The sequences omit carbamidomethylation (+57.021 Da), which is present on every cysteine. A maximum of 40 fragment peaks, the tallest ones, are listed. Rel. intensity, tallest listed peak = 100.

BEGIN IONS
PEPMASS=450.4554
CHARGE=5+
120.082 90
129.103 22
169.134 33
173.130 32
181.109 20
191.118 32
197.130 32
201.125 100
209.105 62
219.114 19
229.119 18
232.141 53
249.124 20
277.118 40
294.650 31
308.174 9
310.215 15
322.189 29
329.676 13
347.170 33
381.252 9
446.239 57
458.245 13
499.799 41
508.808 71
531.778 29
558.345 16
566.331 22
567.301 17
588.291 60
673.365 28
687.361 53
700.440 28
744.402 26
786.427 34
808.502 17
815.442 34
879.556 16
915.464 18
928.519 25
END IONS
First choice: HAVGLVRPVSVAFEVVHEFR (99%)
Error: +5.8 ppm
Bond coverage: 10 of 19
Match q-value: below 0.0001
Measured neutral mass: 2247.241 Da
Order not shown by the fragments: H1-A2, G4-S10, H17-E18, F19-R20
Labelled peaks: {"201.125": "int EV-28", "120.082": "imm. F", "508.808": "b10^2", "209.105": "b2", "588.291": "y4", "687.361": "y5", "499.799": "b10-18^2", "277.118": "int FE", "786.427": "y6", "169.134": "int PV-28", "191.118": "int AF-28", "197.130": "int PV", "294.650": "y4^2", "531.778": "y8^2", "322.189": "y2", "249.124": "int FE-28", "181.109": "a2", "219.114": "int AF", "915.464": "y7", "229.119": "int EV", "567.301": "y9^2", "558.345": "b11^2", "458.245": "y7^2", "308.174": "b3"}

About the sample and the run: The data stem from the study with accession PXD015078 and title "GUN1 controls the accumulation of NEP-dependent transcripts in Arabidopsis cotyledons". Source organism: Arabidopsis thaliana. The protease here was trypsin. Spectrometer: Q Exactive.